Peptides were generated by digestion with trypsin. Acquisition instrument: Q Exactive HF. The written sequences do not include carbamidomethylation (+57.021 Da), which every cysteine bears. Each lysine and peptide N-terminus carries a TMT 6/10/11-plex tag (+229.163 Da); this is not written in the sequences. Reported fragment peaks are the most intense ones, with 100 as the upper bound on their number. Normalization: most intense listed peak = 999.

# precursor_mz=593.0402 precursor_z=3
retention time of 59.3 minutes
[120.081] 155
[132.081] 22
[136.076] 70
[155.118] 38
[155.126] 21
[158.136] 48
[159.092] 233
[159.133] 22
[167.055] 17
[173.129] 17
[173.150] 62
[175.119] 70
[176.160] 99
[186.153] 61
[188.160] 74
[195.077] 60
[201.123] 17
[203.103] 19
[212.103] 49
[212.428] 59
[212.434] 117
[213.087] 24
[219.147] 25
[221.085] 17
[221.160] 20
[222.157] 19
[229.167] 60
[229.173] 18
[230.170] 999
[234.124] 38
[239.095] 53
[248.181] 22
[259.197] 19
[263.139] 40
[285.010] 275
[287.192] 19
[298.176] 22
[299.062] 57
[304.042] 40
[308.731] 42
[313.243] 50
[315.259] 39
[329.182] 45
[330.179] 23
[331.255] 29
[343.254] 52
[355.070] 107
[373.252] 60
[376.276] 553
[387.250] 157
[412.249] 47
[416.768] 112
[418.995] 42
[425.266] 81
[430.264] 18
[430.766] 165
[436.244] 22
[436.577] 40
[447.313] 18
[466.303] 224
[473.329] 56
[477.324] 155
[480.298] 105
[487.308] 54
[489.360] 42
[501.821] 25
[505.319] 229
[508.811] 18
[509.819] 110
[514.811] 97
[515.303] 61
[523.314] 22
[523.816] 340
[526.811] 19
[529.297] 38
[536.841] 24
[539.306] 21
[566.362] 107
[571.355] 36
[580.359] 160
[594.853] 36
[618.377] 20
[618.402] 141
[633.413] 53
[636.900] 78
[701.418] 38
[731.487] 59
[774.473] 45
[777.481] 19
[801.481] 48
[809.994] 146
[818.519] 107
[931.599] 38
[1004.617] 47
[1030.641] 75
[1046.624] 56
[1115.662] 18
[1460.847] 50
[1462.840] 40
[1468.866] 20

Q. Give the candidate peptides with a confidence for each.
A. GKESVSLLEK
Confidence in the match: firm, 99%

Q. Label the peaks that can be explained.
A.
intact tag 230.170
a1 259.197
b1 287.192
y1 376.276
b3++ 387.250
b4++ 430.766
b5++ 480.298
y2-H2O 487.308
y2 505.319
b6-H2O++ 514.811
b6-NH3++ 515.303
b6++ 523.816
b7-H2O++ 571.355
b7++ 580.359
y3 618.402
b8++ 636.900
b9++ 701.418
y4 731.487
y5 818.519
y7 1004.617
b6 1046.624